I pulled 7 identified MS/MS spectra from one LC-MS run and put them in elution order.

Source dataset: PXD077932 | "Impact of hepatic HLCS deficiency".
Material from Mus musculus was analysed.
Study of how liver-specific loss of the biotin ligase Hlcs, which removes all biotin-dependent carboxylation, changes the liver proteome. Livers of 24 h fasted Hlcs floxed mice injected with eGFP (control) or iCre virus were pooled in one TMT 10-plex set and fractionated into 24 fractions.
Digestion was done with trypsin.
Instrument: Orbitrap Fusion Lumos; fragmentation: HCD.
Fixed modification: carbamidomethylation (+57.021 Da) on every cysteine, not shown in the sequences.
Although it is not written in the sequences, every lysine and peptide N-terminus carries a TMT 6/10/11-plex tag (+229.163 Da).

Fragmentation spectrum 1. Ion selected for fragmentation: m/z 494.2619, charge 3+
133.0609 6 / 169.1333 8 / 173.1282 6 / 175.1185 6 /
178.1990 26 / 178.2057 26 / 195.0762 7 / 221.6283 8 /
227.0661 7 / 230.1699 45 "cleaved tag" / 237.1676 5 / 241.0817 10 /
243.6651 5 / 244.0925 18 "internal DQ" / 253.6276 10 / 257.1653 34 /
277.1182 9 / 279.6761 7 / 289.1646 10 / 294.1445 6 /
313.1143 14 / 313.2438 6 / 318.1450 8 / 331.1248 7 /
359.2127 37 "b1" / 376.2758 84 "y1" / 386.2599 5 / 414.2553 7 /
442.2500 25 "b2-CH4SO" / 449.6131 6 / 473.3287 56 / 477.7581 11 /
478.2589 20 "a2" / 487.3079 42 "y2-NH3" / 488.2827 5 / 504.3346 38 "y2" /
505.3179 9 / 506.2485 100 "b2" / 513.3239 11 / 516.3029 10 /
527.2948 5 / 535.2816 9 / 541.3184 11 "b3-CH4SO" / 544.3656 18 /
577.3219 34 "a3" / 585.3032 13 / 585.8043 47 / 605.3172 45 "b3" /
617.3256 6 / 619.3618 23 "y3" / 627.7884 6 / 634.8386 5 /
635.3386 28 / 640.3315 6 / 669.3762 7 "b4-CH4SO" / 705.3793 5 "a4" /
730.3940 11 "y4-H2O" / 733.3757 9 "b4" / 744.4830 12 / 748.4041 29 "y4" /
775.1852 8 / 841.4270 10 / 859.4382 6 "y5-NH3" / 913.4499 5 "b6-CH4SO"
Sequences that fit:
#1 EM[Oxidation]VQEDQK (99%)
Precursor mass error: -0.4 ppm | Intensity explained: 53% | Organism: Mus musculus

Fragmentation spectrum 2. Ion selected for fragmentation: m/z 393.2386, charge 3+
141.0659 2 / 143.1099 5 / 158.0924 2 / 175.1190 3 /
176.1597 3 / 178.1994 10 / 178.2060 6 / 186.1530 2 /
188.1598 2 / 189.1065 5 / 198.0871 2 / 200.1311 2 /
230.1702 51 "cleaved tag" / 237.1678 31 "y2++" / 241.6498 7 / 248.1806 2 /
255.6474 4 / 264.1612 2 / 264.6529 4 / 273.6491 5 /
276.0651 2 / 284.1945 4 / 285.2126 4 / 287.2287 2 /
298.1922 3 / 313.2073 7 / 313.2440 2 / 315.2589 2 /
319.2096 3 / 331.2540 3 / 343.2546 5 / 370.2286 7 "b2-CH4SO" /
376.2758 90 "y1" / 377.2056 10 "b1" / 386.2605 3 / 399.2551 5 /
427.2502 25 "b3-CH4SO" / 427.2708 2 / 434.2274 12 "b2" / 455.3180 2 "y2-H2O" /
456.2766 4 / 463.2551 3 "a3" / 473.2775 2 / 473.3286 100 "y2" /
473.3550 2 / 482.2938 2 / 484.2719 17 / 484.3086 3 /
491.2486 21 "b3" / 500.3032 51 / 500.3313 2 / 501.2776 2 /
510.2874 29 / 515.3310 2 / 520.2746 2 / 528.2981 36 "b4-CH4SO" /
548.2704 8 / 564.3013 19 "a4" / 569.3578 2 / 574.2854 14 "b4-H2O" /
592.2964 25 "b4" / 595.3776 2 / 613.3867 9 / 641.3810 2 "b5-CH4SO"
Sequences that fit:
#1 M[Oxidation]GGTLPK (99%)
Precursor mass error: -0.2 ppm | Intensity explained: 64% | Organism: Mus musculus

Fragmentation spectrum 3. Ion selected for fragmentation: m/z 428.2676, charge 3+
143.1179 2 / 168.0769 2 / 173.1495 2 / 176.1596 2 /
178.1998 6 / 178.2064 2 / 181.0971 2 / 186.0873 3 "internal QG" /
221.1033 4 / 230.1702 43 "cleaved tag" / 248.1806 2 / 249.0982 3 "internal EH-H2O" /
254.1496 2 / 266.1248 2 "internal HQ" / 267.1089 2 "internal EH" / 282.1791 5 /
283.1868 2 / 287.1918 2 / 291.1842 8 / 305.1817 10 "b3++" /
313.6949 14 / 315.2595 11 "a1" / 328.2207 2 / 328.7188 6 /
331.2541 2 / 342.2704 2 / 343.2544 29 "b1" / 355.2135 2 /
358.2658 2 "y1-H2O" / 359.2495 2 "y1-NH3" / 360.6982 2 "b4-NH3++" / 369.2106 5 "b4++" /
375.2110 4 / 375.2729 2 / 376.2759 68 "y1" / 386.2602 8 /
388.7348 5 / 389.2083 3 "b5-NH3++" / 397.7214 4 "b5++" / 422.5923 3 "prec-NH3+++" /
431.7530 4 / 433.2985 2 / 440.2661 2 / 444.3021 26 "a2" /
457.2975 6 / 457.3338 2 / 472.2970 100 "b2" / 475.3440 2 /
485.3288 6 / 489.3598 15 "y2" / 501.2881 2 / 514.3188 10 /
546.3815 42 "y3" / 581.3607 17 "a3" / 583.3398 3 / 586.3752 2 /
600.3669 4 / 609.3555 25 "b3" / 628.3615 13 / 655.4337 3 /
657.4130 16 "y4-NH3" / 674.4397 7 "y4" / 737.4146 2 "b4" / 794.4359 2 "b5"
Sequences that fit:
#1 LEHQGIK (99%)
Precursor mass error: -0.1 ppm | Intensity explained: 75% | Organism: Mus musculus

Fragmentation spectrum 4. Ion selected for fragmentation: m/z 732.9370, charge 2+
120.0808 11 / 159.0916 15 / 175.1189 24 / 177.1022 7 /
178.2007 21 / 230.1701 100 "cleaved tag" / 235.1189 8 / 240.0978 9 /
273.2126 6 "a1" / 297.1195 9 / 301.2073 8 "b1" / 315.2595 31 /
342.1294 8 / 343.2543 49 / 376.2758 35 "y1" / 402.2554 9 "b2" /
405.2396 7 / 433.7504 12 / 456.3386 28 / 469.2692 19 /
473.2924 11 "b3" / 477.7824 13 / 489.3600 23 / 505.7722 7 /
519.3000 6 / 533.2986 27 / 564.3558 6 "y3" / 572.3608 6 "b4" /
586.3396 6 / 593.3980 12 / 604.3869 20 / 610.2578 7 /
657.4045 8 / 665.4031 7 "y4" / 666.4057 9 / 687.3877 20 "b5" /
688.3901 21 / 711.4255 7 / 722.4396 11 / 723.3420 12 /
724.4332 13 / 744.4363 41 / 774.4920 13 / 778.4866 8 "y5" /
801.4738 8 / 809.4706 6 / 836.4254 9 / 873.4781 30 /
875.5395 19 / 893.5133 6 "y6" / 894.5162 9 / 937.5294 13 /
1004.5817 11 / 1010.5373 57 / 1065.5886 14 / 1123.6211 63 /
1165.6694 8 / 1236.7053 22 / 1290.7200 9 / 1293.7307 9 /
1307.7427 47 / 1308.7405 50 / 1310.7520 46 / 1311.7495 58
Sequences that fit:
#1 ATAVDITTSK (90%)
Precursor mass error: -0.4 ppm | Intensity explained: 18% | Organism: Mus musculus
Likely also present: IIHESGAQILR, charge 2, m/z 733.44; its peaks: y1 at 175.12; b2 at 456.34; b3 at 593.40; y6 at 657.40; b4 at 722.44; y7 at 744.44; b5 at 809.47; y8 at 873.48; b7 at 937.53; y9 at 1010.54; b8 at 1065.59; y10 at 1123.62

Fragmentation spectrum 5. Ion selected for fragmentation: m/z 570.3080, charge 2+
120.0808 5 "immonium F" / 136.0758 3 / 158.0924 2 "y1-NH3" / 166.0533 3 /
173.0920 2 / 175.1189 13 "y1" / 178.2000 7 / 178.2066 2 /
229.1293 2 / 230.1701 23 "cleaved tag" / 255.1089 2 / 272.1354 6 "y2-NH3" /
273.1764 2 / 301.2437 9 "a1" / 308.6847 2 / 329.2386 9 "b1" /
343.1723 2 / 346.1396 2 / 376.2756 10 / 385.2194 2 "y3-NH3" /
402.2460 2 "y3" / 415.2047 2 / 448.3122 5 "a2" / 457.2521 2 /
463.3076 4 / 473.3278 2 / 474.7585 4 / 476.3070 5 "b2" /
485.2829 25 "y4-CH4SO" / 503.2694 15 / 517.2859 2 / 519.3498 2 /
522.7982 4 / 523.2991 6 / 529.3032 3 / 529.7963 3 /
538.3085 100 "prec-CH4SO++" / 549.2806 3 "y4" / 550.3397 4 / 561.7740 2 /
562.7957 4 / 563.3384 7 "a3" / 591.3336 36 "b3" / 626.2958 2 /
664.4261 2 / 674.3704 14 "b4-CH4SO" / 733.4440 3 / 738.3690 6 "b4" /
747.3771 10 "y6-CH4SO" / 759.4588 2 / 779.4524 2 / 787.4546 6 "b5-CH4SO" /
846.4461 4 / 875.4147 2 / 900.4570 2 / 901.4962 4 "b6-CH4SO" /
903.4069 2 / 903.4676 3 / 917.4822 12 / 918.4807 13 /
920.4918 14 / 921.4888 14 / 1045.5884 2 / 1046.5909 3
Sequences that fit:
#1 VFDM[Oxidation]LNR (99%)
Precursor mass error: +0.6 ppm | Intensity explained: 62%

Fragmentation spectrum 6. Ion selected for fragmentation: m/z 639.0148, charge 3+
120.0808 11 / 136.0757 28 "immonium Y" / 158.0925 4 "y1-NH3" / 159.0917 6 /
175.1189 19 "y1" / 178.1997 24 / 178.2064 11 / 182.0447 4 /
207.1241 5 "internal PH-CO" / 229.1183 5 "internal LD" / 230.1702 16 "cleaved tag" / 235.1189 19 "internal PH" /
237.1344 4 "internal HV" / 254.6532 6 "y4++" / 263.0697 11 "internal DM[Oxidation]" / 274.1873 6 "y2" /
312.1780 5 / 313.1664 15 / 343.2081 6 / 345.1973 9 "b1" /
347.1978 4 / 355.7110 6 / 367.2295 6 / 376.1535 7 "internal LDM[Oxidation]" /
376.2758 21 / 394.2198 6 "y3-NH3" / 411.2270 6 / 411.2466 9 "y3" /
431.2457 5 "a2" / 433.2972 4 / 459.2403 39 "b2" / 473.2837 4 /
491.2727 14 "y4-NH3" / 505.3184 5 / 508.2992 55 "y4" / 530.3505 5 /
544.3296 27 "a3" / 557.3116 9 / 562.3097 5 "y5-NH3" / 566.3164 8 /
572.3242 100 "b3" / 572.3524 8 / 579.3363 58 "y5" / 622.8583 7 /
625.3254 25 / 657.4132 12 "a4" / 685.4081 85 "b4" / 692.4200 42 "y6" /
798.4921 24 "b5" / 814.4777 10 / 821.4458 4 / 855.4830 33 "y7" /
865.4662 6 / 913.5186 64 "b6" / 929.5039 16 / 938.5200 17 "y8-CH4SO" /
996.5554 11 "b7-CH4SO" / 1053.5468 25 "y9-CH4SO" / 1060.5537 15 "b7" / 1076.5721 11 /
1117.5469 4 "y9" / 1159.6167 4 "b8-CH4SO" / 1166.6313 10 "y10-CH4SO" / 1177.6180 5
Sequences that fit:
#1 DNLLLDM[Oxidation]YLAPHVR (99%)
Precursor mass error: -0.5 ppm | Intensity explained: 76% | Organism: Mus musculus

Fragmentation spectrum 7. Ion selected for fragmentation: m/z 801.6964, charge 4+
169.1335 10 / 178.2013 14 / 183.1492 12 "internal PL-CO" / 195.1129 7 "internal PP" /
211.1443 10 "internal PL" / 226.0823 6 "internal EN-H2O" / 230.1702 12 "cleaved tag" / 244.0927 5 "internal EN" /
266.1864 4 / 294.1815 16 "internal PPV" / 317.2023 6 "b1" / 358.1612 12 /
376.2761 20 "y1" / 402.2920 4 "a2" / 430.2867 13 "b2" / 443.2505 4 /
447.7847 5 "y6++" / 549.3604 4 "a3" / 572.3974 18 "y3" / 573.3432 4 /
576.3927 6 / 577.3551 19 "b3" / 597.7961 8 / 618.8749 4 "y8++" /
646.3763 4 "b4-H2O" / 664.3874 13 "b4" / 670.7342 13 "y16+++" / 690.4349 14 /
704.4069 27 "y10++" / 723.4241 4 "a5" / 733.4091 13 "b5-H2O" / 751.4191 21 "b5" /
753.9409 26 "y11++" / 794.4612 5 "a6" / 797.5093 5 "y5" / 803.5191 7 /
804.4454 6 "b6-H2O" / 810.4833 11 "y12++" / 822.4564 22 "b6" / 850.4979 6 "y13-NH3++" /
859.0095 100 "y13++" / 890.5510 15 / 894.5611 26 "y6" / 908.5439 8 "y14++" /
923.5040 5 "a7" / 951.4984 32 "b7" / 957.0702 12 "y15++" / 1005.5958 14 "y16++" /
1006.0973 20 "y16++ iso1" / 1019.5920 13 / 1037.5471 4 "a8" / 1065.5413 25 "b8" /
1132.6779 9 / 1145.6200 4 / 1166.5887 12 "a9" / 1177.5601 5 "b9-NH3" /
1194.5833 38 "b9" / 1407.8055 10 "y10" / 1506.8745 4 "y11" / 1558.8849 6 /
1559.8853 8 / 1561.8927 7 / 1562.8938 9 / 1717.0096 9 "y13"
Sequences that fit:
#1 SLFSSAENEPPVPLVGNWRPPQPVK (99%)
Precursor mass error: +0.6 ppm | Intensity explained: 81% | Organism: Mus musculus